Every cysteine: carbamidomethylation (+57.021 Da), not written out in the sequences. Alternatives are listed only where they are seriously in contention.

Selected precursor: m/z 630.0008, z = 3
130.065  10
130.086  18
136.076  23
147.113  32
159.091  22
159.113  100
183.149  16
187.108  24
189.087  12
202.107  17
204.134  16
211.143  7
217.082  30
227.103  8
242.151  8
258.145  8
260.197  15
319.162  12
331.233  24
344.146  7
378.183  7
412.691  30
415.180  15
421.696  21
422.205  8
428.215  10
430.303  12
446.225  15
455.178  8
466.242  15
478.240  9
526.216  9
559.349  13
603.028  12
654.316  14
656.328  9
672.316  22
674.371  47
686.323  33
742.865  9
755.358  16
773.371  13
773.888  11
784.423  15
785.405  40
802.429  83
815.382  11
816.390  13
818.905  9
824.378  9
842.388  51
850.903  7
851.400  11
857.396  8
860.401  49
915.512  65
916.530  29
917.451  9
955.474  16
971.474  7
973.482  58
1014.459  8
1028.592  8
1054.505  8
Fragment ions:
- 147.113: y_1
- 260.197: y_2
- 331.233: y_3
- 430.303: y_4
- 559.349: y_5
- 674.371: y_6
- 802.429: y_7
- 915.512: y_8
- 1028.592: y_9
- 258.145: b_2
- 446.225: b_4
- 672.316: b_6
- 773.371: b_7
- 860.401: b_8
- 973.482: b_9
- 130.086: y_1-NH3
- 784.423: y_7-H2O
- 785.405: y_7-NH3
- 428.215: b_4-H2O
- 654.316: b_6-H2O
- 755.358: b_7-H2O
- 378.183: b_7-H2O++
- 842.388: b_8-H2O
- 421.696: b_8-H2O++
- 955.474: b_9-H2O
- 478.240: b_9-H2O++
- 656.328: b_12-H2O++
- 189.087: internal TS
- 227.103: internal PE
- 242.151: internal IQ
- 344.146: internal DEV
- 415.180: internal ETSP
Match: KETSPETSLIQDEVALK
Reliability: 99%
Modified residues: none
Intensity explained: 58%
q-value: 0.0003
Protein: Microtubule-associated protein 2 (Map2, P20357)
Residues: 1158-1174
Species: Mus musculus
Neutral mass: 1886.981 Da

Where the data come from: Material from Mus musculus was analysed. The proteins were cleaved with trypsin. Spectra were acquired by HCD fragmentation; the instrument was Q Exactive HF.